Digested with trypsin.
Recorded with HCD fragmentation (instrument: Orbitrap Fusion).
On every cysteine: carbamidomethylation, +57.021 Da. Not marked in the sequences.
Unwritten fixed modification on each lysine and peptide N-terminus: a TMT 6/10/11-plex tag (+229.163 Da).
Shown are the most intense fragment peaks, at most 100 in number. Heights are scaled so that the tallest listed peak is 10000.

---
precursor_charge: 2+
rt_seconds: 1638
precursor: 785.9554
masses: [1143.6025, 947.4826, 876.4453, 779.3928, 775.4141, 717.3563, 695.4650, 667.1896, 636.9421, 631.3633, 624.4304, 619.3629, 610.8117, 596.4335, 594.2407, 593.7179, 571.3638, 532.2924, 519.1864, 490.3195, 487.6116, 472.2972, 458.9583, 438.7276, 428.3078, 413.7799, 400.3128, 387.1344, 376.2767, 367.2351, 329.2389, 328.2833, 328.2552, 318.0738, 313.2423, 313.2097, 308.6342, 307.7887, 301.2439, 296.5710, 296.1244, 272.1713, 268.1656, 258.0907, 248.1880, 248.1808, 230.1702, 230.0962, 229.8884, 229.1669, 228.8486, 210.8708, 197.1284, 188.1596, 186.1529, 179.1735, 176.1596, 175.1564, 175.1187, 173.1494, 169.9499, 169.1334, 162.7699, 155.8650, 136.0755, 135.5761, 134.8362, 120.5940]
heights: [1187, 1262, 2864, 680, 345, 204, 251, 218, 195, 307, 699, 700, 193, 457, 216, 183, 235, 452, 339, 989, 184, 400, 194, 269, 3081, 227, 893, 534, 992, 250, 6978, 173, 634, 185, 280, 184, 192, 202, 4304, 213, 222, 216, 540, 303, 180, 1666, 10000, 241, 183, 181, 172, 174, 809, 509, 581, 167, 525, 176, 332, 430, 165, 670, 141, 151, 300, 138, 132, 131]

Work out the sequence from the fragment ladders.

The precursor at m/z 785.9554 with charge 2+ has a neutral mass of 1569.896 Da.

y ladder from the C-terminus, baseline water + proton = 19.018:
y1 376.2767: +357.2589 = K(+229.16)
y2 490.3195: +114.0428 = N
y3 619.3629: +129.0434 = E
y4 779.3928: +160.0299 = C(+57.02)
y5 876.4453: +97.0525 = P
y6 947.4826: +71.0373 = A
y8 1143.6025: +196.1199 = a gap (could be P + V, in either order)
The last y ion falls 427.30 short of MH+, which corresponds to perhaps V + V, after taking off the terminal +229.16

Take a proton (1.007) as the start and read the b series from the N-terminus:
b1 329.2389: +328.2316 = V with the terminal +229.16
b2 428.3078: +99.0689 = V
b4 624.4304: +196.1226 = a gap (could be P + V, in either order)
b5 695.4650: +71.0346 = A

These steps get as far as VV<gap 196.1226>APCENK, leaving the gaps open.

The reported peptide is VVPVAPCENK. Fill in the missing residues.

196.1226 = PV (calculated 196.121)
Calculated mass 1569.895 Da; observed 1569.896 Da.

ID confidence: firm, 99%
Fragment matches: 376.2767 (y1), 490.3195 (y2), 619.3629 (y3), 779.3928 (y4), 876.4453 (y5), 438.7276 (y5^2), 947.4826 (y6), 1143.6025 (y8), 329.2389 (b1), 428.3078 (b2), 624.4304 (b4), 695.4650 (b5), 301.2439 (a1), 400.3128 (a2), 596.4335 (a4), 169.1334 (internal-VP-CO), 197.1284 (internal-VP), 230.0962 (internal-PC-CO), 258.0907 (internal-PC), 268.1656 (internal-PVA), 367.2351 (internal-VPVA), 387.1344 (internal-PCE), 230.1702 (intact tag)